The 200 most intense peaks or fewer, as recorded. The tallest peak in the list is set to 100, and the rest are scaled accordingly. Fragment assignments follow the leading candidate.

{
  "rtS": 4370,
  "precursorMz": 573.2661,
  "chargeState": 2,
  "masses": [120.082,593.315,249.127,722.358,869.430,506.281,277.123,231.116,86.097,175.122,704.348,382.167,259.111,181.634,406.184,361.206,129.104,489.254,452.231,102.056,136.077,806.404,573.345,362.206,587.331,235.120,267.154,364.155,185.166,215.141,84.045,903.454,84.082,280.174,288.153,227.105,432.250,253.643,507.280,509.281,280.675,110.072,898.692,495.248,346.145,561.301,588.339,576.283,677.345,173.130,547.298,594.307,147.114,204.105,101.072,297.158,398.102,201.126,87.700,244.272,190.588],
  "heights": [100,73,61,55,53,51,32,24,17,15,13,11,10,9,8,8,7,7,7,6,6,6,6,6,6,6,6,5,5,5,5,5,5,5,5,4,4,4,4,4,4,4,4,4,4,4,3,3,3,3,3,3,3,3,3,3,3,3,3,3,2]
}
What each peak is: 175.122 is y1 +R; 506.281 is y4 +PSF; 253.643 is y4^2+; 593.315 is y5 +S; 297.158 is y5^2+; 722.358 is y6 +E; 869.430 is y7 +F; 277.123 is b2 +EF; 489.254 is y4-NH3; 576.283 is y5-NH3; 288.153 is y5-H2O^2+; 704.348 is y6-H2O; 259.111 is b2-H2O; 406.184 is b3-H2O; 102.056 is a1; 249.127 is a2; 346.145 is internal FES-H2O; 364.155 is internal FES; 84.045 is immonium E-H2O; 120.082 is immonium F; 507.280 is y4 13C
Rank 1: EFFESPSFR
Assignment confidence: 0.98
Runners-up: nothing close
Chemical formula: C54H72N12O16 | Share of listed intensity explained: 70% | Cleavages seen: 5 of 8 | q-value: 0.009 | Neutral mass: 1144.518 Da

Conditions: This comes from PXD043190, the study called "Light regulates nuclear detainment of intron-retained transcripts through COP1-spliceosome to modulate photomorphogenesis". Sample: Arabidopsis thaliana. Sample conditions: genotype: DCS3 overexpression (HA tag); treatment: immunoprecipitation bait DCS3 (HA tag). Proteins were proteolysed with trypsin. Measured on Orbitrap Fusion (HCD).